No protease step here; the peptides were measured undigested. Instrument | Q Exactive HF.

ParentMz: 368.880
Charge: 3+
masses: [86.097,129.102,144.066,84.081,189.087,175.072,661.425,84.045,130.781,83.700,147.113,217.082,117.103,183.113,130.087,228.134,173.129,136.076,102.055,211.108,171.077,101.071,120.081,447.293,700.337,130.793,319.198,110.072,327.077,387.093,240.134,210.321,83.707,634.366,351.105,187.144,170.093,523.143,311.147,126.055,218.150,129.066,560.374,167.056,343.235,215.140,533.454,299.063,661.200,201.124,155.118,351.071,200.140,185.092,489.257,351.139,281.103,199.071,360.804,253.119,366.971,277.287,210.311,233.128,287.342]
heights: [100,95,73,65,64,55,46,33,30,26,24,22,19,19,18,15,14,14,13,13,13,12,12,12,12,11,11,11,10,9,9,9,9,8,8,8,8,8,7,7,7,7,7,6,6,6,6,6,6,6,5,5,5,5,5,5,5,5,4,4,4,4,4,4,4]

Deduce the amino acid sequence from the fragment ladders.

Precursor m/z 368.880 at 3+ works out to 1103.618 Da neutral mass.

y-ion ladder, read starting at the C-terminus, from H2O plus a proton (19.018):
y1 147.113: +128.095 = K
y2 218.150: +71.037 = A
y3 319.198: +101.048 = T
y4 447.293: +128.095 = K
y5 560.374: +113.081 = L/I
y6 661.425: +101.051 = T
Delta (MH+ - last y): 443.20 = residues not identified by this step

Putting the steps together: [443.20 Da]TLKTAK. This is not a full sequence. I and L are not distinguished.

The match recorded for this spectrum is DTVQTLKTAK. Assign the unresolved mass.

DTVQ accounts for the 443.20 gap (calc. 443.202).
The whole peptide comes to 1103.619 Da, against 1103.618 measured.

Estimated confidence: 99%
Fragment assignments:
147.113 → y1
218.150 → y2
319.198 → y3
447.293 → y4
560.374 → y5
661.425 → y6
217.082 → b2
129.102 → y1-18
130.087 → y1-17
200.140 → y2-18
201.124 → y2-17
199.071 → b2-18
189.087 → a2
343.235 → internal-TLK
84.045 → imm(Q-17)
84.081 → imm(K-17)
86.097 → imm(L/I)
101.071 → imm(Q)